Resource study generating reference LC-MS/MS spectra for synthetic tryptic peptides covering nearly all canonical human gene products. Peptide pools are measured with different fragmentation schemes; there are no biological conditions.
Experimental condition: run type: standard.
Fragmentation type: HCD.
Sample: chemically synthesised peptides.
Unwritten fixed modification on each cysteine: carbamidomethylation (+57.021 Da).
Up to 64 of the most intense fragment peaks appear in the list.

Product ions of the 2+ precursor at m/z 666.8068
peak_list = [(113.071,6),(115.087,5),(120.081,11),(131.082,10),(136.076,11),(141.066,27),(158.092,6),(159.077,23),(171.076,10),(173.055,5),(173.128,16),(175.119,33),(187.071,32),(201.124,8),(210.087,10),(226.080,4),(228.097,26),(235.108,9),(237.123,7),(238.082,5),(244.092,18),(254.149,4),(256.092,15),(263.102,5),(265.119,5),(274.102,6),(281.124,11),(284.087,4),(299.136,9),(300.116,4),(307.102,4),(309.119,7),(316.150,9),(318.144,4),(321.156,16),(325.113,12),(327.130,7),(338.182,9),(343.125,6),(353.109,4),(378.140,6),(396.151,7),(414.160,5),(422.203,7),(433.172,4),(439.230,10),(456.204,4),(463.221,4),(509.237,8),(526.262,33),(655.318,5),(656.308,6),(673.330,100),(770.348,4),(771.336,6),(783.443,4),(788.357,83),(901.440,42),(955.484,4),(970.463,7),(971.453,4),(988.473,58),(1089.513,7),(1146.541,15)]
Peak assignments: 175.119 y1 +R, 338.182 y2 +Y, 439.230 y3 +T, 526.262 y4 +S, 673.330 y5 +F, 788.357 y6 +D, 901.440 y7 +L, 988.473 y8 +S, 1089.513 y9 +T, 1146.541 y10 +G, 187.071 b2 +AD, 244.092 b3 +G, 158.092 y1-17, 321.156 y2-17, 422.203 y3-17, 509.237 y4-17, 655.318 y5-18, 656.308 y5-17, 770.348 y6-18, 771.336 y6-17, 970.463 y8-18, 971.453 y8-17, 226.080 b3-18, 327.130 b4-18, 414.160 b5-18, 159.077 a2, 173.055 int. DG, 173.128 int. SL-28, 201.124 int. SL, 235.108 int. FS, 237.123 int. TY-28, 256.092 int. DGT-18, 263.102 int. DF, 265.119 int. TY, 274.102 int. DGT, 316.150 int. SLD, 463.221 int. SLDF, 120.081 imm F, 136.076 imm Y
Top hit: ADGTSLDFSTYR
Posterior probability: 0.99
Modifications: none | Elemental formula: C57H85N15O22 | Precursor neutral mass: 1331.599 Da | Order taken from the database: A1-D2